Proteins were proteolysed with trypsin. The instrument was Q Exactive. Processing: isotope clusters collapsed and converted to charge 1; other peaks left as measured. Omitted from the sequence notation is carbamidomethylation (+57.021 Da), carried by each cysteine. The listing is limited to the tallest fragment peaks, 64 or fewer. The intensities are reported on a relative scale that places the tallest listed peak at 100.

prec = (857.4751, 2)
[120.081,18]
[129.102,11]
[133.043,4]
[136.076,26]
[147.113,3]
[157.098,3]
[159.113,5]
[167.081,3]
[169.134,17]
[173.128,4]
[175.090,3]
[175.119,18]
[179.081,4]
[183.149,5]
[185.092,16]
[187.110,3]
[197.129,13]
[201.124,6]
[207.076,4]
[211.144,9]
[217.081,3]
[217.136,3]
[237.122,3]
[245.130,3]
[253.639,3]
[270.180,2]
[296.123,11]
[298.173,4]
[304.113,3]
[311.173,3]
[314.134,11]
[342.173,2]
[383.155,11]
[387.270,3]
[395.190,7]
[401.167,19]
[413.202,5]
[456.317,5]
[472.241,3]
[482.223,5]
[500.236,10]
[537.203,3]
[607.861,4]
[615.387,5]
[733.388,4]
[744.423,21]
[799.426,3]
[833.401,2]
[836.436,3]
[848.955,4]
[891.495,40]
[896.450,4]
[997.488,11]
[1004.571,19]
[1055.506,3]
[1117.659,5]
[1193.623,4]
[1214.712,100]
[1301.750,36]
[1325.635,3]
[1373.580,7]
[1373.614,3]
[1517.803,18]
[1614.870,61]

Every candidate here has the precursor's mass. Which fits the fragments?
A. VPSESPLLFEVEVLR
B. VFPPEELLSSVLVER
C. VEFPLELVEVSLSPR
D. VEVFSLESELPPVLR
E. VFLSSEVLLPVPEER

A: VPSESPLLFEVEVLR. Ion matches (b and y): 15 for A, 3 for B, 2 for C, 3 for D and 2 for E.

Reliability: 99%
Peaks accounted for: 1214.712 (y10), 1614.870 (y14), 891.495 (y7), 1301.750 (y11), 744.423 (y6), 401.167 (int. PSES), 1004.571 (y8), 175.119 (y1), 1517.803 (y13), 120.081 (Imm-F), 169.134 (a2), 185.092 (int. PS), 197.129 (b2), 314.134 (int. PSE), 296.123 (int. PSE-H2O), 500.236 (b5), 211.144 (int. PL), 395.190 (b4-H2O), 615.387 (y5), 183.149 (int. PL-CO), 1117.659 (y9), 482.223 (b5-H2O), 413.202 (b4), 298.173 (int. SPL), 607.861 (y10^2), 848.955 (parent-NH3^2), 472.241 (a5), 799.426 (y14-NH3^2), 157.098 (int. PS-CO), 304.113 (int. SES), 217.081 (int. SE), 387.270 (y3), 167.081 (int. PS-H2O)